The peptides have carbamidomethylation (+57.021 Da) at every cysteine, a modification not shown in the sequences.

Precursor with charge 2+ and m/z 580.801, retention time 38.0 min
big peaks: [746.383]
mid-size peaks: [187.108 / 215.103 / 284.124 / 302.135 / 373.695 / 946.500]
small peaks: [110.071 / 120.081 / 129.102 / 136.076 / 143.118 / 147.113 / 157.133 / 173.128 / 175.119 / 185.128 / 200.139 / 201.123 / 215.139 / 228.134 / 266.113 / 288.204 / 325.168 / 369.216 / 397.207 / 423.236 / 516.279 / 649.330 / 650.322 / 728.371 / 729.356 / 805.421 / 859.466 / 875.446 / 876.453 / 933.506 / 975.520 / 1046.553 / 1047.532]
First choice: DVSIPPETFR
ID confidence: firm, 99%
Molecular formula: C52H81N13O17 | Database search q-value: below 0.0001 | Measured neutral mass: 1159.587 Da | Order not shown by the fragments: D1-V2, P6-E7, T8-F9
Labelled peaks: F immonium 120.081 | internal SI-CO 173.128 | y1 175.119 | a2 187.108 | internal SI 201.123 | b2 215.103 | b3-H2O 284.124 | b3 302.135 | y5(2+) 325.168 | y6(2+) 373.695 | b4-H2O 397.207 | y3 423.236 | y5 649.330 | y6-H2O 728.371 | y6-NH3 729.356 | y6 746.383 | y7 859.466 | y8 946.500

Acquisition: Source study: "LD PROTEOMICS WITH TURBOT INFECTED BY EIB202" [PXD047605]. The origin of the sample is Scophthalmus maximus. Conditions of this sample: material: liver lipid droplets; time: 48 hours post-injection; treatment: PBS injection (control). The proteins had been digested by trypsin. Recorded with HCD fragmentation (instrument: Q Exactive HF).